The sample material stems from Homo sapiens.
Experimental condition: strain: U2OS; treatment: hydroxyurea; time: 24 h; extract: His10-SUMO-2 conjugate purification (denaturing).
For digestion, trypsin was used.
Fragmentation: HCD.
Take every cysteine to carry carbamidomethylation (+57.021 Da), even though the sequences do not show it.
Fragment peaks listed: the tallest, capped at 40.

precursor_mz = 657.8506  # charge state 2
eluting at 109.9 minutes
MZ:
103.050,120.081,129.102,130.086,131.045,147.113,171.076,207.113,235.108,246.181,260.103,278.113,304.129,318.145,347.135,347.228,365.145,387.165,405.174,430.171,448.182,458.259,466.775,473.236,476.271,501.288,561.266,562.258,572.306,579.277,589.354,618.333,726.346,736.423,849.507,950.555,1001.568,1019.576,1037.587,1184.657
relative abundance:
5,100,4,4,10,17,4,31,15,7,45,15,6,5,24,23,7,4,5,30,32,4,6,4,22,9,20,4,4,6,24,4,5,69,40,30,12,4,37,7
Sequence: (carb)-SFSTLFLETVK (near certain, 99%)
Error: -0.1 ppm | Intensity explained: 87% | Cleavages seen: 10 of 10 | Protein: Centromere protein C (CENPC, Q03188) | Residues: 261-271 | Organism: Homo sapiens | Neutral mass: 1313.687 Da | Order not shown by the fragments: none
Identified fragments: 103.050 a1; 120.081 imm(F); 129.102 y1-H2O; 130.086 y1-NH3; 131.045 b1; 147.113 y1; 207.113 int(FS-CO); 235.108 int(FS); 246.181 y2; 260.103 b2-H2O; 278.113 b2; 347.135 b3-H2O; 347.228 y3; 365.145 b3; 448.182 b4-H2O; 458.259 y4-H2O; 466.775 y8-H2O^2; 476.271 y4; 561.266 b5-H2O; 579.277 b5; 589.354 y5; 726.346 b6; 736.423 y6; 849.507 y7; 950.555 y8; 1019.576 y9-H2O; 1037.587 y9; 1184.657 y10